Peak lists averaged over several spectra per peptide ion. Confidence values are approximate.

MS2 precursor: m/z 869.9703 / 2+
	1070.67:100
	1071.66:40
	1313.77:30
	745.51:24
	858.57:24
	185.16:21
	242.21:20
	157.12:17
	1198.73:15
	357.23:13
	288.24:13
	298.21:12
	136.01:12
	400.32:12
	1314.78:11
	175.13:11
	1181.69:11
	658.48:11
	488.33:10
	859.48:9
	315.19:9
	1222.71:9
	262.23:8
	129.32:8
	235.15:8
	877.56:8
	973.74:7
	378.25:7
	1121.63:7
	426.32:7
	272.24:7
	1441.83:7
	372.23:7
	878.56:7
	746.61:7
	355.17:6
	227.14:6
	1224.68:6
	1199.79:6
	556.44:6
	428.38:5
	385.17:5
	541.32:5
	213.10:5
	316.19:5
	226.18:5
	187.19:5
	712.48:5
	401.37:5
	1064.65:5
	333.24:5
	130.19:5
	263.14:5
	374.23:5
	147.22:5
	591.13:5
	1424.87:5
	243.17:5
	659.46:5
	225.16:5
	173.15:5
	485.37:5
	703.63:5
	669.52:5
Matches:
* AILQDQPDISGIAELR - 99%
Modifications: none
Chemical formula: C75H127N21O26
Residues the ladder does not order: A1-I2, P7-D8, G11-I12, A13-E14
Fragment ions: 157.12 = y1-18 or a2, 175.13 = y1, 185.16 = b2, 288.24 = y2, 298.21 = b3, 400.32 = y3-17, 426.32 = b4, 488.33 = y4, 541.32 = b5, 658.48 = y6, 659.46 = y6 13C, 669.52 = b6, 745.51 = y7, 746.61 = y7 13C, 858.57 = y8, 859.48 = y8 13C, 1064.65 = b10-17, 1070.67 = y10, 1071.66 = y10 13C, 1121.63 = b11-17, 1181.69 = y11-17, 1198.73 = y11, 1199.79 = y11 13C, 1313.77 = y12, 1314.78 = y12 13C, 1441.83 = y13

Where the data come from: The analysed material came from Zea mays. Peptide fragmentation: HCD. MS2 resolution: low (0.5 m/z tolerance).